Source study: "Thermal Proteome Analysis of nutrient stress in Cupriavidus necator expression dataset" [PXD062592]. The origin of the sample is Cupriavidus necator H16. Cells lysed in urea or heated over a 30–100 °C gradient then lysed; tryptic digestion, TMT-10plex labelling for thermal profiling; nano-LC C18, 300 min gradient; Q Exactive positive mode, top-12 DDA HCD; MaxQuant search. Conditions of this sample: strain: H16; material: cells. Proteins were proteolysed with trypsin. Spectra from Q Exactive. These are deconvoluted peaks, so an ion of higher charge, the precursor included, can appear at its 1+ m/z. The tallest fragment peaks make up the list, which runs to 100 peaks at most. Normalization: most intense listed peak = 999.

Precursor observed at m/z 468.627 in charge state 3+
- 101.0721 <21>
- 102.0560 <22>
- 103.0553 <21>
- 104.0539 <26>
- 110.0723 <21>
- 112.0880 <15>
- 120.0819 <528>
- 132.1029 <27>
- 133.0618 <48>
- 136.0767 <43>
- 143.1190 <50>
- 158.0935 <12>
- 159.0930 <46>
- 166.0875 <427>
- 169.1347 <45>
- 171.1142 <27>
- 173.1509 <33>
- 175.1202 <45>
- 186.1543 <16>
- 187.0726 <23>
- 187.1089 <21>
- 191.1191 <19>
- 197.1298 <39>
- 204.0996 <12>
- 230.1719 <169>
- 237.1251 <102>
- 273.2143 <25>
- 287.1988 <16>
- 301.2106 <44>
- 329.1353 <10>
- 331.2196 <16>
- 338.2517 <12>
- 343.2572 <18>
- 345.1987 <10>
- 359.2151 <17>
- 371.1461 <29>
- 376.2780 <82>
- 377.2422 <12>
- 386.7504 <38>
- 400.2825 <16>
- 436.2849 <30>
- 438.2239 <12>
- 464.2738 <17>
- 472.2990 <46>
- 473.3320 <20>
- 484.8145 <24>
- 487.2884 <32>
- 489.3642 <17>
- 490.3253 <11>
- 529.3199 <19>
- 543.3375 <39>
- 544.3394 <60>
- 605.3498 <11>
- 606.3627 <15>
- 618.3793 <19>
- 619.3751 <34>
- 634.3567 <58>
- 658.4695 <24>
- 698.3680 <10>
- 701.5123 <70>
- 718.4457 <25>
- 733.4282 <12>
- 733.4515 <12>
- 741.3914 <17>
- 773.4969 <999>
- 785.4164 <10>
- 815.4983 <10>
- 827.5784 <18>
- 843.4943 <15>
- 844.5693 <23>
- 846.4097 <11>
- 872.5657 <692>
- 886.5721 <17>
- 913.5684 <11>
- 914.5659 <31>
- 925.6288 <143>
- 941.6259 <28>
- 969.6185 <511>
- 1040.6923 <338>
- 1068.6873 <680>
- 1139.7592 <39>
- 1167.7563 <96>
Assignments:
* 166.0875 = y1 +F
* 237.1251 = y2 +A
* 301.2106 = b1 +[TMT6plex]-A
* 658.4695 = b2 +K[TMT6plex]
* 773.4969 = b3 +D
* 872.5657 = b4 +V
* 969.6185 = b5 +P
* 1068.6873 = b6 +V
* 1167.7563 = b7 +V
* 543.3375 = y8-H2O++
* 273.2143 = a1
* 844.5693 = a4
* 941.6259 = a5
* 1040.6923 = a6
* 1139.7592 = a7
* 143.1190 = int(VA-CO)
* 169.1347 = int(VP-CO)
* 171.1142 = int(VA)
* 197.1298 = int(VP)
* 120.0819 = imm F
* 230.1719 = intact tag
Best candidate: [TMT6plex]-AK[TMT6plex]DVPVVAF
Confidence: almost certain
Close rivals: none close
Modified residues: a TMT 6/10/11-plex tag on the N-terminus and a TMT 6/10/11-plex tag on K2; Formula: C61[13C]8H112N12[15N]2O16; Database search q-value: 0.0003; Measured neutral mass: 1402.859 Da